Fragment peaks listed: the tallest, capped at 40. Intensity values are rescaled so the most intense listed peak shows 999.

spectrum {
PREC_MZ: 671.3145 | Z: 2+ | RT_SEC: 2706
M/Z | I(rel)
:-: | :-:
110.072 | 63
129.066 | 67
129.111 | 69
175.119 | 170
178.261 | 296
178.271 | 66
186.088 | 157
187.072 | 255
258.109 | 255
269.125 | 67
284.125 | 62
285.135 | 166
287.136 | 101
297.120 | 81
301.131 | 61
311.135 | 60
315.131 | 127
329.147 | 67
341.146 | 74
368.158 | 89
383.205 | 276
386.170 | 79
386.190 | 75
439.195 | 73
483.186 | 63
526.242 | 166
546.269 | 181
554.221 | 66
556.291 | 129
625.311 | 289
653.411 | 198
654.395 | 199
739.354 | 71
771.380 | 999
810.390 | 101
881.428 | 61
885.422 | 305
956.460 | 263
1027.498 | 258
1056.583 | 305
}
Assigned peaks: 383.205 y3 +HVQ, 546.269 y4 +Y, 771.380 y6 +PQ, 386.190 y6++, 885.422 y7 +N, 956.460 y8 +A, 1027.498 y9 +A, 129.066 b2 +GA, 186.088 b3 +G, 315.131 b4 +E, 386.170 b5 +A, 297.120 b4-H2O, 368.158 b5-H2O, 439.195 b6-H2O, 554.221 b7-NH3, 287.136 a4, 187.072 int GE, 258.109 int AGE, 301.131 int YH, 329.147 int AGEA, 526.242 int PQYH, 625.311 int PQYHV, 110.072 H immonium
Proposed peptide: GAGEAANPQYHVQ
Estimated probability: 99%
Lower-ranked matches: n/a
Chemical formula: C57H84N18O20 | Intensity explained: 67% | Bond coverage: 8 of 12 | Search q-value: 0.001 | Protein match: Hypothetical conserved protein (RHE_CH04117, Q2K2S6) | Residues: 55-67

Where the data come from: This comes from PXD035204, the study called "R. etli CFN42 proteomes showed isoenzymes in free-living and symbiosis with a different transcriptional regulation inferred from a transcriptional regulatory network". The specimen is from Rhizobium etli CFN 42. The sample: strain: CFN42; material: free-living cells; setting: free-living culture; time: 6 h growth; medium: minimal medium with ammonium chloride and succinate. The protease here was trypsin. Spectra were recorded on LTQ using HCD fragmentation.